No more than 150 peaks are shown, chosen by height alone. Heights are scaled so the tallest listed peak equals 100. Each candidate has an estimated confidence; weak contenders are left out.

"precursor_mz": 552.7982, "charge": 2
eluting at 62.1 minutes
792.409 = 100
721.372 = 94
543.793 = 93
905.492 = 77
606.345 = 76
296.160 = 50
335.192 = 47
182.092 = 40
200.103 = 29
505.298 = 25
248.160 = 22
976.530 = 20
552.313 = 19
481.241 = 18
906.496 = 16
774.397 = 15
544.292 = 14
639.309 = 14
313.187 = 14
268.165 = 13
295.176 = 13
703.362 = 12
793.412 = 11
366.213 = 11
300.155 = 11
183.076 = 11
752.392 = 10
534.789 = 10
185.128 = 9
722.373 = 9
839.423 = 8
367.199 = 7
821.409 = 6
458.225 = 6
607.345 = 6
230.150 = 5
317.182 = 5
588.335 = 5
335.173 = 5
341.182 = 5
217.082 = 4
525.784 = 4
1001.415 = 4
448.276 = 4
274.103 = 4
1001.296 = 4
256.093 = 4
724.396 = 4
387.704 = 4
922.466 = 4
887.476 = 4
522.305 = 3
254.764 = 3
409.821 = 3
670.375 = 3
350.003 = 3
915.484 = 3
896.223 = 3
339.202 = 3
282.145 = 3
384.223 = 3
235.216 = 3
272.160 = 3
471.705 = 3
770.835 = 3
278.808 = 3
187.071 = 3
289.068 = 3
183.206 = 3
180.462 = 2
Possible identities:
- QALADTGLSTK (confidence 99%)
PTMs: none; Chemical formula: C46H81N13O18; Theoretical neutral mass: 1103.5823 Da; Explained intensity: 87%; Cleavages seen: 9 of 10; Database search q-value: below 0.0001; Protein's organism: Chlorobaculum tepidum; Precursor neutral mass: 1103.582 Da; Order not shown by the fragments: T10-K11
What each peak is: 792.409 [y8] | 721.372 [y7] | 543.793 [prec-H2O++] | 905.492 [y9] | 606.345 [y6] | 296.160 [b3-NH3] | 335.192 [y3] | 182.092 [b2-H2O] | 200.103 [b2] | 505.298 [y5] | 248.160 [y2] | 976.530 [y10] | 481.241 [b5-H2O] | 906.496 [y9 13C] | 774.397 [y8-H2O] | 544.292 [prec-H2O++ 13C] | 639.309 [b7-H2O] | 313.187 [b3] | 295.176 [b3-H2O] | 703.362 [y7-H2O] | 793.412 [y8 13C] | 366.213 [b4-H2O] | 300.155 [internal LAD] | 183.076 [b2-NH3] | 752.392 [b8-H2O] | 185.128 [internal AL] | 722.373 [y7 13C] | 839.423 [b9-H2O] | 367.199 [b4-NH3] | 607.345 [y6 13C] | 230.150 [y2-H2O] | 317.182 [y3-H2O] | 588.335 [y6-H2O] | 217.082 [internal DT] | 448.276 [y4] | 274.103 [internal DTG] | 256.093 [internal DTG-H2O] | 387.704 [y8-H2O++] | 887.476 [y9-H2O] | 384.223 [b4] | 272.160 [internal TGL] | 187.071 [internal AD]

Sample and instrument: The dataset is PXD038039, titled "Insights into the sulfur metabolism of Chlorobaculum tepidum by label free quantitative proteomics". This sample is of Chlorobaculum tepidum TLS origin. The sample: material: whole cell lysate; time: 20 hours post incubation. Protein digestion was performed with trypsin. Dissociation method: HCD.